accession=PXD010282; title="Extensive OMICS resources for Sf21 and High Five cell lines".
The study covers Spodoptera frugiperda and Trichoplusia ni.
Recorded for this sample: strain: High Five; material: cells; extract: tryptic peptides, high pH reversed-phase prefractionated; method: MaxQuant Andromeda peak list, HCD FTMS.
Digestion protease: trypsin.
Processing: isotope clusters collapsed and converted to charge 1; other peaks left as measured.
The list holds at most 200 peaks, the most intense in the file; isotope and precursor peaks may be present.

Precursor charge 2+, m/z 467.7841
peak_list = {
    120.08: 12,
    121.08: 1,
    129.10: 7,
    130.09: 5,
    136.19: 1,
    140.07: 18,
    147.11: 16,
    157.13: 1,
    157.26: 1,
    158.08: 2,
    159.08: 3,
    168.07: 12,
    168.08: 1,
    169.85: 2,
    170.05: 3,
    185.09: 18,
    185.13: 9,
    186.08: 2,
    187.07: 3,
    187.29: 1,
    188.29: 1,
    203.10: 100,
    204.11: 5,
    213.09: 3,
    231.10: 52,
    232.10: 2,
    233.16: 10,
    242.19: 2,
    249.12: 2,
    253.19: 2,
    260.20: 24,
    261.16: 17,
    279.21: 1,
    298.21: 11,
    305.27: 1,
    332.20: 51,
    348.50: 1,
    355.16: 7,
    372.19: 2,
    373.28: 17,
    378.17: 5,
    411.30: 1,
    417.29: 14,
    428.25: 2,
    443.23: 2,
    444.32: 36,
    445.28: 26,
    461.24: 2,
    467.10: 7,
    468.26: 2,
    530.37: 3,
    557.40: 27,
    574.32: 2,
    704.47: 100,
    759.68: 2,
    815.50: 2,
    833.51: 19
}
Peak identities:
mz,ion
147.11,y(1)
260.20,y(2)
373.28,y(3)
444.32,y(4)
557.40,y(5)
279.21,y(5)^2
704.47,y(6)
833.51,y(7)
231.10,b(2)
378.17,b(3)
129.10,y(1)-18
130.09,y(1)-17
242.19,y(2)-18
815.50,y(7)-18
213.09,b(2)-18
203.10,a(2)
157.13,internal-IA-28
185.13,internal-IA
233.16,internal-FI-28
261.16,internal-FI
298.21,internal-IAL
332.20,internal-FIA
411.30,internal-IALL
445.28,internal-FIAL
461.24,internal-EFIA
120.08,immonium F
121.08,immonium F+i
204.11,a(2)+i
232.10,b(2)+i
Proposed sequence: TEFIALLK
Estimated probability: 0.99
Formula: C45H75N9O12
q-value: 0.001
Protein: Transcription elongation regulator 1 isoform X1 (LOC113507925, A0A7E5X0I1)
Location: 824-831
Organism: Trichoplusia ni
Residues whose order the peaks leave open: none